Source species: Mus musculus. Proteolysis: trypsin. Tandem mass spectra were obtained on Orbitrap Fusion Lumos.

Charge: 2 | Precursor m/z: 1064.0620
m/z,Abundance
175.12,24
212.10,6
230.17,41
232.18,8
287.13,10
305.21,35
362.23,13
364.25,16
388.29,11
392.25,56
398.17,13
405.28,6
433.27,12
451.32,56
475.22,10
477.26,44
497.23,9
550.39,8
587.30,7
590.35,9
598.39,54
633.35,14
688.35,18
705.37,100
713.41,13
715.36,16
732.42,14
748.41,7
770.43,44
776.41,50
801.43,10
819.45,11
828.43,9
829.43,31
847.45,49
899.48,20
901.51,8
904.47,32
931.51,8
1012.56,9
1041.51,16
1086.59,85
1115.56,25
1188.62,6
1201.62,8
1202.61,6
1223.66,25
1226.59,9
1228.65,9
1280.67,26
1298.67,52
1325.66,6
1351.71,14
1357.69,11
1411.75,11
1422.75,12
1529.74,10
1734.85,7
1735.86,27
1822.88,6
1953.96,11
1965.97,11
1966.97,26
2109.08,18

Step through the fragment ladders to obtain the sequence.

The neutral mass of the precursor (m/z 1064.0620, 2+) is 2126.109 Da.

y-ion series, C-terminus onward, starting at 19.018 (water plus a proton):
y1 451.32: +432.30 = K(+304.21)
y2 598.39: +147.07 = F
y3 713.41: +115.02 = D
y4 770.43: +57.02 = G
y5 899.48: +129.05 = E
y6 1012.56: +113.08 = L/I
y8 1223.66: +211.10 = maybe N + P; order not shown
y9 1280.67: +57.01 = G
y10 1351.71: +71.04 = A
y11 1422.75: +71.04 = A
Final y -> MH+: 704.37 = an unread stretch

b ladder (N-terminus first), start = proton (1.007):
b1 362.23: +361.22 = G with the terminal +304.21
b2 477.26: +115.03 = D
b3 590.35: +113.09 = L/I
b4 705.37: +115.02 = D
b5 776.41: +71.04 = A
b6 847.45: +71.04 = A
b7 904.47: +57.02 = G
b9 1115.56: +211.09 = maybe N + P; order not shown
b10 1228.65: +113.09 = L/I
b11 1357.69: +129.04 = E
b13 1529.74: +172.05 = maybe D + G; order not shown
Between the last b ion and the whole peptide (MH+ - H2O): 579.37 = maybe F + K(+304.21); order not shown

Reading, N- to C-terminus: (tmtpro)-GDLDAAG[211.09 Da]LEGDFK(tmtpro) (unresolved stretches are given as masses). Read L as L or I.

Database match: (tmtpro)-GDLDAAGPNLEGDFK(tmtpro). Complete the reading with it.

The gap of 211.09 is PN, calculated 211.096.
The whole peptide comes to 2126.114 Da, against 2126.109 measured.

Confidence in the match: 99%
Matched peaks:
- 212.10: int. PN
- 305.21: tag ion
- 362.23: b1
- 451.32: y1
- 477.26: b2
- 590.35: b3
- 598.39: y2
- 705.37: b4
- 713.41: y3
- 748.41: a5
- 770.43: y4
- 776.41: b5
- 819.45: a6
- 829.43: b6-H2O
- 847.45: b6
- 899.48: y5
- 904.47: b7
- 1012.56: y6
- 1115.56: b9
- 1223.66: y8
- 1228.65: b10
- 1280.67: y9
- 1351.71: y10
- 1357.69: b11
- 1422.75: y11
- 1529.74: b13